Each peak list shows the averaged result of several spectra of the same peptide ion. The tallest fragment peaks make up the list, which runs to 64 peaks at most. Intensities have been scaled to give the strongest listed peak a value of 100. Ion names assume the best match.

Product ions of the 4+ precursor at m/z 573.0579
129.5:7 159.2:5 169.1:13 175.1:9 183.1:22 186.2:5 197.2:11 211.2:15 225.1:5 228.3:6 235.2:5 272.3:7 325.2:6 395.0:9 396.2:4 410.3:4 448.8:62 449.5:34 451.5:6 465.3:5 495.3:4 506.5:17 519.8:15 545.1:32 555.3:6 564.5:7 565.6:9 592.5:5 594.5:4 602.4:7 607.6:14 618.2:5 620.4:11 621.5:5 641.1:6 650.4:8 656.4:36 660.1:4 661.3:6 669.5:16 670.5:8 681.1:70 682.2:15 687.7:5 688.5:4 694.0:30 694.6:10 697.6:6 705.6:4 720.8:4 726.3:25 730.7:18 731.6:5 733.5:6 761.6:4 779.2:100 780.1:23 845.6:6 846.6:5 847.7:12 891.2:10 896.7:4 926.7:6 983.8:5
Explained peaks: y1 175.1, a2 183.1, b2 211.2, y8(2+) 448.8, y9(2+) 506.5, y14(3+) 519.8, y15(3+) 565.6, y11(2+) 607.6, y18(3+) 656.4, y6 669.5, y6 M+1 670.5, y12(2+) 681.1, y19(3+) 694.0, b13(2+) 697.6, y20(3+) 726.3, y13(2+) 730.7, b7 733.5, y14(2+) 779.2, y15(2+) 847.7, y16(2+) 891.2, y8 896.7, y17(2+) 926.7, y18(2+) 983.8
Sequences that fit:
* LPLNASHPVFSDDARPGVLQR (0.99)
Modified residues: none
Elemental formula: C101H161N31O30
Bond coverage: 14 of 20
Order not fixed by the main ion series: S11-D12, A14-R15, P16-Q20

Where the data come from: The origin of the sample is Zea mays. Ions fragmented via HCD. Low-resolution MS/MS; allow 0.5 m/z on fragment masses.